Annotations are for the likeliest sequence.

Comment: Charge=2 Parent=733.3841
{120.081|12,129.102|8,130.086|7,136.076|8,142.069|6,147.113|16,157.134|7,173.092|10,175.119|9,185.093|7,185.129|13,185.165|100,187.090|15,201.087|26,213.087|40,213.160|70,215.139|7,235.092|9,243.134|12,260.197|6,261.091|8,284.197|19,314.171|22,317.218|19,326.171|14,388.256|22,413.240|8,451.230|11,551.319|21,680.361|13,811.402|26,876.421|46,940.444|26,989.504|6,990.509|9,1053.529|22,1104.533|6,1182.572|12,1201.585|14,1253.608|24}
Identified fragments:
* 147.113 = y1+ +K
* 260.197 = y2+ +I
* 317.218 = y3+ +G
* 388.256 = y4+ +A
* 551.319 = y5+ +Y
* 680.361 = y6+ +E
* 811.402 = y7+ +M
* 940.444 = y8+ +E
* 1053.529 = y9+ +L
* 1182.572 = y10+ +E
* 1253.608 = y11+ +A
* 213.160 = b2+ +VL
* 284.197 = b3+ +A
* 413.240 = b4+ +E
* 129.102 = y1-H2O+
* 130.086 = y1-NH3+
* 185.165 = a2+
* 157.134 = int. LA-CO
* 173.092 = int. AE-CO
* 185.129 = int. LA
* 201.087 = int. AE
* 215.139 = int. EL-CO
* 243.134 = int. EL
* 261.091 = int. EM
* 314.171 = int. LAE
* 136.076 = imm(Y)
Match: VLAELEMEYAGIK
Probability: 99%
Formula: C66H108N14O21S
Calculated monoisotopic mass: 1464.7534 Da
Precursor mass error: +0.2 ppm
Bond coverage: 11 of 12
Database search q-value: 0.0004
Measured neutral mass: 1464.754 Da
Order taken from the database: V1-L2

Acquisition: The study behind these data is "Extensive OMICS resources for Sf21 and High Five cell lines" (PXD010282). The study covers Spodoptera frugiperda and Trichoplusia ni. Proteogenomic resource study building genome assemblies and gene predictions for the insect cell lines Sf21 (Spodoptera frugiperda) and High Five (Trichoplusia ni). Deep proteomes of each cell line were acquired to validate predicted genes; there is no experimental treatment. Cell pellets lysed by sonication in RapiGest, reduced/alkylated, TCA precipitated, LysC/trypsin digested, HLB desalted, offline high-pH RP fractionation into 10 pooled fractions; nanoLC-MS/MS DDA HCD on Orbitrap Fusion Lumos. The sample: strain: Sf21; material: cells; extract: tryptic peptides, high pH reversed-phase prefractionated; method: MaxQuant Andromeda peak list, HCD FTMS. Digested with trypsin. Charge deconvolution was applied to those fragments whose charge was readable.